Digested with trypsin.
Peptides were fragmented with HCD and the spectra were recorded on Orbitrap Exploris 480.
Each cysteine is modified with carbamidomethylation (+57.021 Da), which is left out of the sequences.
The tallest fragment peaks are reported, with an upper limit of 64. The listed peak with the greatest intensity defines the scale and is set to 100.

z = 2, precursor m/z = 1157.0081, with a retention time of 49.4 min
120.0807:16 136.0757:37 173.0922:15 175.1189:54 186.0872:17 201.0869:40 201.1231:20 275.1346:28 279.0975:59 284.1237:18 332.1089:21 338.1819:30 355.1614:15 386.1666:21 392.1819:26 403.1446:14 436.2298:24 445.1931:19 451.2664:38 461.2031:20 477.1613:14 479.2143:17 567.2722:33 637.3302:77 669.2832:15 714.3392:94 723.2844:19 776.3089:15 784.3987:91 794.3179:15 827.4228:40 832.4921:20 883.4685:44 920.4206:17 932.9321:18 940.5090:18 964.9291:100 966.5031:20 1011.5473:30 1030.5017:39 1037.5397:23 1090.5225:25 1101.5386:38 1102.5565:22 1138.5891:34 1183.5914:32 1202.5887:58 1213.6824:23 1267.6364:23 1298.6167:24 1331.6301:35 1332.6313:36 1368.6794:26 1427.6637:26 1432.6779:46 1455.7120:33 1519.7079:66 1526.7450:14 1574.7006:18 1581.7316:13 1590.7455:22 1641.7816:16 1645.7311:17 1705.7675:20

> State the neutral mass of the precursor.
The expression (m/z − 1.00728) × 2 evaluates to 2312.002 Da.

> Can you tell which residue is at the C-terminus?
R, that is, arginine.

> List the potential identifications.
YDLSEDASTETAM[+15.9949]VFGELYR
Probability correct: 0.90

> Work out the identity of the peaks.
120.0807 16 imm(F)
136.0757 37 imm(Y)
173.0922 15 int(TA)
175.1189 54 y1+
186.0872 17 ?
201.0869 40 ?
201.1231 20 int(LS)
275.1346 28 ?
279.0975 59 b2+
284.1237 18 ?
332.1089 21 int(SED)
338.1819 30 y2+
355.1614 15 ?
386.1666 21 ?
392.1819 26 b3+
403.1446 14 int(SEDA)
436.2298 24 ?
445.1931 19 int(DLSE)
451.2664 38 y3+
461.2031 20 b4-H2O+
477.1613 14 ?
479.2143 17 b4+
567.2722 33 ?
637.3302 77 y5+
669.2832 15 ?
714.3392 94 ?
723.2844 19 b6+
776.3089 15 b7-H2O+
784.3987 91 y6+
794.3179 15 b7+
827.4228 40 ?
832.4921 20 ?
883.4685 44 y7+
920.4206 17 ?
932.9321 18 ?
940.5090 18 ?
964.9291 100 ?
966.5031 20 y8-CH4SO+
1011.5473 30 ?
1030.5017 39 y8+
1037.5397 23 y9-CH4SO+
1090.5225 25 ?
1101.5386 38 y9+
1102.5565 22 ?
1138.5891 34 y10-CH4SO+
1183.5914 32 ?
1202.5887 58 y10+
1213.6824 23 ?
1267.6364 23 y11-CH4SO+
1298.6167 24 ?
1331.6301 35 y11+
1332.6313 36 y11+ isotope
1368.6794 26 y12-CH4SO+
1427.6637 26 ?
1432.6779 46 y12+
1455.7120 33 y13-CH4SO+
1519.7079 66 y13+
1526.7450 14 y14-CH4SO+
1574.7006 18 ?
1581.7316 13 ?
1590.7455 22 y14+
1641.7816 16 y15-CH4SO+
1645.7311 17 ?
1705.7675 20 y15+

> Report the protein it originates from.
TerD family protein (C0Q91_23835, A0AB37X8G6, Streptomyces albidoflavus), residues 143 to 162; it is shared, with other genes numbering 3.